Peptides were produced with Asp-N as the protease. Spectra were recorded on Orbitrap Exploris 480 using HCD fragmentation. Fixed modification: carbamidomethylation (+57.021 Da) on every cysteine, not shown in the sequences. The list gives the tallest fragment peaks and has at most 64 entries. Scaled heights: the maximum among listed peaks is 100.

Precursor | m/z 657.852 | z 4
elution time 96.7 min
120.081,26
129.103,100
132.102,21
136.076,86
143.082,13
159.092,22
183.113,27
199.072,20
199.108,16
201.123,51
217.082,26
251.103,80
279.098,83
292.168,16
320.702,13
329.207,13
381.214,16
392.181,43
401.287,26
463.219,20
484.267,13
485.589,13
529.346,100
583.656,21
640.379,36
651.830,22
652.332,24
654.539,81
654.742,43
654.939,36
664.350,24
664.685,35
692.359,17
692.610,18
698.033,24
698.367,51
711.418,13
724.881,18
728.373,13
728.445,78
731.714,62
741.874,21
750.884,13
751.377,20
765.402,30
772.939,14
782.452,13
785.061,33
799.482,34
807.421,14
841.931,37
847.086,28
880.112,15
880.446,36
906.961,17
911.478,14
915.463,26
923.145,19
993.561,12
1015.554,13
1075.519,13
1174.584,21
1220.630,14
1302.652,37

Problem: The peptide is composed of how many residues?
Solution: It has 23 residues.

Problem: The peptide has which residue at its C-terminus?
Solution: Leucine or isoleucine, L/I.

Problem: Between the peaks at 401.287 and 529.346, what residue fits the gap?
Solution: The match is glutamine (Q): gap 128.059, residue mass 128.059.

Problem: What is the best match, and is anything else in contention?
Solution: {"DYIAFAKEHVQPTLSEAAQQRLI": "99%"}

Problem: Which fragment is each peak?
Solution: 120.081: imm. F | 132.102: y1 | 136.076: imm. Y | 143.082: int. AA | 183.113: int. LS-H2O | 199.072: int. SE-H2O | 199.108: int. PT | 201.123: int. LS | 217.082: int. SE | 251.103: a2 | 279.098: b2 | 329.207: y5^2 | 392.181: b3 | 401.287: y3 | 463.219: b4 | 484.267: int. AQQR | 529.346: y4 | 640.379: y5-NH3 | 651.830: b11^2 | 652.332: b11^2 iso1 | 711.418: y6-NH3 | 728.445: y6 | 741.874: b13-H2O^2 | 750.884: b13^2 | 782.452: y7-NH3 | 799.482: y7 | 807.421: b14^2 | 841.931: b15-H2O^2 | 915.463: b16^2 | 1015.554: y9 | 1075.519: b9 | 1174.584: b10 | 1302.652: b11